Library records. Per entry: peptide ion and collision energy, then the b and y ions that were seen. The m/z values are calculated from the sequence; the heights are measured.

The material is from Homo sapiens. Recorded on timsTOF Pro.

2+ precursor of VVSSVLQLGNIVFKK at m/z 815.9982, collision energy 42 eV
- 422.276 <999> <y3>
- 472.277 <875> <b5>
- 521.345 <726> <y4>
- 585.361 <644> <b6>
- 634.429 <595> <y5>
- 748.472 <586> <y6>
- 805.493 <347> <y7>
- 826.503 <173> <b8>
- 918.577 <528> <y8>
- 1046.636 <479> <y9>
- 1159.720 <264> <y10>
- 1258.788 <503> <y11>
- 1345.820 <793> <y12>
- 1432.852 <652> <y13>

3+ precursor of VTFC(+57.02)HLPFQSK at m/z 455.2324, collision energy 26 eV
- 201.123 <234> <b2>
- 323.144 <486> <b5^2>
- 362.203 <310> <y3>
- 428.737 <580> <y7^2>
- 508.753 <999> <y8^2>
- 509.272 <382> <y4>
- 582.287 <486> <y9^2>
- 606.325 <364> <y5>
- 632.811 <441> <y10^2>
- 719.409 <292> <y6>
- 758.365 <189> <b6>
- 856.468 <400> <y7>
- 1016.498 <234> <y8>

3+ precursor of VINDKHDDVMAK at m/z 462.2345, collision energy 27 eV
- 408.189 <999> <y7^2>
- 442.230 <250> <b4>
- 563.286 <435> <y5>
- 586.772 <459> <y10^2>
- 643.314 <544> <y11^2>
- 678.313 <427> <y6>
- 815.372 <548> <y7>
- 943.467 <254> <y8>
- 1036.506 <254> <b9>

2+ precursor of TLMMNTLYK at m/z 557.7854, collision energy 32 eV
- 310.176 <539> <y2>
- 346.180 <545> <b3>
- 423.260 <623> <y3>
- 524.308 <999> <y4>
- 591.263 <581> <b5>
- 638.351 <799> <y5>
- 769.391 <502> <y6>
- 900.432 <763> <y7>

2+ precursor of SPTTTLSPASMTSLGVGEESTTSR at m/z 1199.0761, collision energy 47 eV
- 551.278 <549> <y5>
- 680.321 <746> <y6>
- 688.351 <999> <b7>
- 809.364 <472> <y7>
- 856.441 <450> <b9>
- 866.385 <692> <y8>
- 1022.475 <944> <y10>
- 1135.559 <637> <y11>
- 1175.561 <110> <b12>
- 1454.679 <812> <y14>

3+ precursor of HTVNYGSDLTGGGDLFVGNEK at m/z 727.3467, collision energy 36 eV
- 239.114 <18> <b2>
- 308.148 <29> <b5^2>
- 336.659 <78> <b6^2>
- 338.182 <106> <b3>
- 380.175 <125> <b7^2>
- 390.198 <66> <y3>
- 403.724 <79> <y7^2>
- 437.688 <86> <b8^2>
- 447.220 <402> <y4>
- 452.225 <211> <b4>
- 494.230 <64> <b9^2>
- 544.754 <203> <b10^2>
- 546.288 <277> <y5>
- 546.770 <68> <y11^2>
- 573.265 <46> <b11^2>
- 597.293 <95> <y12^2>
- 601.775 <100> <b12^2>
- 615.289 <125> <b5>
- 630.286 <58> <b13^2>
- 672.310 <144> <b6>
- 693.357 <280> <y6>
- 711.349 <79> <y14^2>
- 744.342 <98> <b15^2>
- 759.342 <75> <b7>
- 806.441 <175> <y7>
- 867.410 <79> <b17^2>
- 874.369 <999> <b8>
- 921.468 <115> <y8>
- 978.489 <73> <y9>
- 987.453 <145> <b9>
- 1017.464 <86> <b20^2>
- 1035.510 <121> <y10>
- 1088.501 <187> <b10>
- 1092.532 <541> <y11>
- 1145.522 <26> <b11>
- 1193.580 <139> <y12>
- 1259.565 <40> <b13>
- 1374.592 <116> <b14>
- 1421.691 <44> <y14>

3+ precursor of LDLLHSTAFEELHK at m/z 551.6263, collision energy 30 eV
- 284.172 <563> <y2>
- 342.202 <674> <b3>
- 397.256 <604> <y3>
- 526.298 <546> <y4>
- 531.267 <633> <y9^2>
- 592.345 <122> <b5>
- 599.796 <999> <y10^2>
- 628.812 <837> <b11^2>
- 655.341 <662> <y5>
- 656.338 <500> <y11^2>
- 712.880 <679> <y12^2>
- 770.394 <587> <y13^2>
- 780.425 <360> <b7>
- 802.409 <389> <y6>
- 851.462 <337> <b8>
- 873.446 <337> <y7>
- 974.494 <424> <y8>
- 1061.526 <482> <y9>
- 1198.585 <226> <y10>
- 1256.616 <534> <b11>

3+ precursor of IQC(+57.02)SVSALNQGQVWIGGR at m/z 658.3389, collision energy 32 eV
- 242.150 <407> <b2>
- 289.162 <739> <y3>
- 402.181 <999> <b3>
- 402.246 <436> <y4>
- 588.281 <450> <b5>
- 588.325 <497> <y5>
- 687.394 <365> <y6>
- 746.350 <492> <b7>
- 815.452 <374> <y7>
- 872.474 <360> <y8>
- 1000.532 <232> <y9>

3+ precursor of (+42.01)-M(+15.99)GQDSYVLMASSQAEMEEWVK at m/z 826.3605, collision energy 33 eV
- 740.256 <376> <b6>
- 819.879 <608> <y14^2>
- 839.324 <83> <b7>
- 994.461 <691> <y17^2>
- 1116.003 <999> <y19^2>
- 1638.750 <421> <y14>

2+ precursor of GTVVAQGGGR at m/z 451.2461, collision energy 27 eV
- 346.183 <884> <y4>
- 474.242 <381> <y5>
- 545.279 <672> <y6>
- 644.347 <551> <y7>
- 727.373 <272> <b9>
- 743.416 <999> <y8>

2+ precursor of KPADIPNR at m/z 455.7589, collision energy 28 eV
- 297.192 <369> <b3>
- 386.215 <509> <y3>
- 412.219 <93> <b4>
- 499.299 <621> <y4>
- 525.303 <467> <b5>
- 614.326 <696> <y5>
- 685.363 <514> <y6>
- 782.416 <999> <y7>

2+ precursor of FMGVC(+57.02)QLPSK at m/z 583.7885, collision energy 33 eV
- 331.198 <517> <y3>
- 435.206 <482> <b4>
- 444.282 <810> <y4>
- 732.371 <207> <y6>
- 831.439 <999> <y7>
- 836.379 <465> <b7>
- 888.461 <810> <y8>
- 1019.501 <784> <y9>
- 1020.464 <672> <b9>

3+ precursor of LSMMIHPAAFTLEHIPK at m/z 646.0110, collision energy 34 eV
- 244.166 <433> <y2>
- 332.164 <356> <b3>
- 441.222 <699> <b8^2>
- 463.204 <643> <b4>
- 612.343 <517> <y11^2>
- 623.351 <657> <y5>
- 680.872 <999> <y12^2>
- 736.435 <314> <y6>
- 737.414 <559> <y13^2>
- 790.392 <615> <b14^2>
- 802.935 <797> <y14^2>
- 837.483 <63> <y7>
- 846.934 <622> <b15^2>
- 868.455 <740> <y15^2>
- 911.971 <671> <y16^2>
- 984.551 <475> <y8>
- 1055.588 <726> <y9>
- 1126.625 <161> <y10>
- 1200.590 <300> <b11>
- 1223.678 <538> <y11>
- 1579.776 <426> <b14>